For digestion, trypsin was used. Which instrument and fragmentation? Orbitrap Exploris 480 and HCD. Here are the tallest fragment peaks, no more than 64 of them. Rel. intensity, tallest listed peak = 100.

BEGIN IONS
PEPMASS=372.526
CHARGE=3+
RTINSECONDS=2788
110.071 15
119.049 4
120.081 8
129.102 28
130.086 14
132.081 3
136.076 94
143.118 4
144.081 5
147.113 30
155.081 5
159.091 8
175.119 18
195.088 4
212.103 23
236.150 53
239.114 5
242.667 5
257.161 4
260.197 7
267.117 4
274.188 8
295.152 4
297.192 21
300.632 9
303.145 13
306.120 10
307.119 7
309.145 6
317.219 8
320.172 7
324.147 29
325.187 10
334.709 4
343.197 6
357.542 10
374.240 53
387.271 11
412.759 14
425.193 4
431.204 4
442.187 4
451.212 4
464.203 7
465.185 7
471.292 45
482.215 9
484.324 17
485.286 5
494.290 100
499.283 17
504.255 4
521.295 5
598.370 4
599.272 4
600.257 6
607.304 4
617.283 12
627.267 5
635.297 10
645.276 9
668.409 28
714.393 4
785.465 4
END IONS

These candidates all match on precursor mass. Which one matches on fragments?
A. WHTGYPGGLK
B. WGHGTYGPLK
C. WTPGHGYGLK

A
Matched b and y ions: 10 for A, 2 for B and 3 for C.

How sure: 99%
Peak identities: y1 (147.113), y2 (260.197), y3 (317.219), y4 (374.240), y5 (471.292), y5^2+ (236.150), b2 (324.147), b3 (425.193), b4 (482.215), b5 (645.276), y1-H2O (129.102), y1-NH3 (130.086), b4-H2O (464.203), b5-H2O (627.267), a5 (617.283), internal-PG (155.081), internal-PGG (212.103), internal-HT (239.114), internal-PGGL (325.187), immonium H (110.071), immonium Y (136.076), immonium W (159.091)